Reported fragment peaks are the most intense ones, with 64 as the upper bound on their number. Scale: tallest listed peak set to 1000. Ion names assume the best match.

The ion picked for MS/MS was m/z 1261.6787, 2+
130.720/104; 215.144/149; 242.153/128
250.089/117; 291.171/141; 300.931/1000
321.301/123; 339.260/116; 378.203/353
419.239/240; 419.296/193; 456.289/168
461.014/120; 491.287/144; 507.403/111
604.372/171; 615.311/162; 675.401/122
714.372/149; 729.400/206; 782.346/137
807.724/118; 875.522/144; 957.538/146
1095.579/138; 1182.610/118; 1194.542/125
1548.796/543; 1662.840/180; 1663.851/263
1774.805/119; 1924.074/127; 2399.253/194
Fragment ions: 291.171 [y3 +SGK]; 378.203 [y4 +S]; 491.287 [y5 +L]; 604.372 [y6 +L]; 675.401 [y7 +A]; 875.522 [y9 +SL]; 1548.796 [y15]; 1662.840 [y16 +N]; 215.144 [b2 +LT]; 456.289 [b4 +IQ]; 729.400 [b7-H2O]; 1663.851 [y16 13C]
Top hit: LTIQGSFINPNAFEDSLALLSSGK (prob. 90%)
Molecular formula: C113H180N28O37
Theoretical neutral mass: 2521.3064 Da
Precursor mass error: +14.4 ppm
Share of listed intensity explained: 41%
Bonds covered: 10 of 23
Protein: Zinc-dependent alcohol dehydrogenase family protein (KII88_01880, A0AB35FY11)
Residues whose order the peaks leave open: L1-T2, I3-Q4, G5-I8, P10-D15, S16-L17, S22-K24

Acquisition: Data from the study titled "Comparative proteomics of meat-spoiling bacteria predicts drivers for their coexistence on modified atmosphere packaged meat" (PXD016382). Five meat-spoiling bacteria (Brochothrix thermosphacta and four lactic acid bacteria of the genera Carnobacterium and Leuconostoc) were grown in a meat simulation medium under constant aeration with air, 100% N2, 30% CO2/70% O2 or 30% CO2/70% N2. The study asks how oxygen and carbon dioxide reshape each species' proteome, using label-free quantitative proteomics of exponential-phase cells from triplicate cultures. Enzymatic digestion was performed using trypsin. Fragmentation: HCD; instrument: Q Exactive HF-X.